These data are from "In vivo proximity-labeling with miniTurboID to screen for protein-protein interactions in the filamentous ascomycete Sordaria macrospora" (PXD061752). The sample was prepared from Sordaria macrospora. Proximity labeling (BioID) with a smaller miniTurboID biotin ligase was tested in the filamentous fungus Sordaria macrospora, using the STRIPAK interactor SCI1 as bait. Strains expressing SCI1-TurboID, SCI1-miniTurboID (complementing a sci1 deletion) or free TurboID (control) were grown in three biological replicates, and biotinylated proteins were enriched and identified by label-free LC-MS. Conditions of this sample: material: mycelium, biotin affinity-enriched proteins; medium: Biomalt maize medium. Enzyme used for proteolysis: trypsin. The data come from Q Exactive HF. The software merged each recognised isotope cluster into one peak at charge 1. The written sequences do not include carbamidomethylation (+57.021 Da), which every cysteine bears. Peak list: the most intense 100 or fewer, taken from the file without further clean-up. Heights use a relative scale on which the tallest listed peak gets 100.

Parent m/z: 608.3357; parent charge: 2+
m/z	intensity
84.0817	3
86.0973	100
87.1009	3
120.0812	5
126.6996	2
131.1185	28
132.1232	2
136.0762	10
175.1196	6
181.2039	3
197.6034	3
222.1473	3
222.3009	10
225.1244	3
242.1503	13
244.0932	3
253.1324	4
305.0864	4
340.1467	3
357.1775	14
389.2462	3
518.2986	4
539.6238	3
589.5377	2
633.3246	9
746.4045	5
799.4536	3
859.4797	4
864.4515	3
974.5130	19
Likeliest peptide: LQDLIDETLR, probability 90%
Modifications: none
Calculated monoisotopic mass: 1214.6507 Da
Explained intensity: 68%
Bond coverage: 7 of 9
Protein match: Uncharacterized protein (SMACR_06903, A0A8S8ZXC5)
Taxon: Sordaria macrospora
Precursor neutral mass: 1214.657 Da
Fragment assignments:
86.0973  immonium L/I
87.1009  immonium L/I 13C
175.1196  y1
225.1244  b2-NH3
242.1503  b2
244.0932  internal QD
340.1467  b3-NH3
357.1775  b3
389.2462  y3
518.2986  y4
633.3246  y5
746.4045  y6
859.4797  y7
974.5130  y8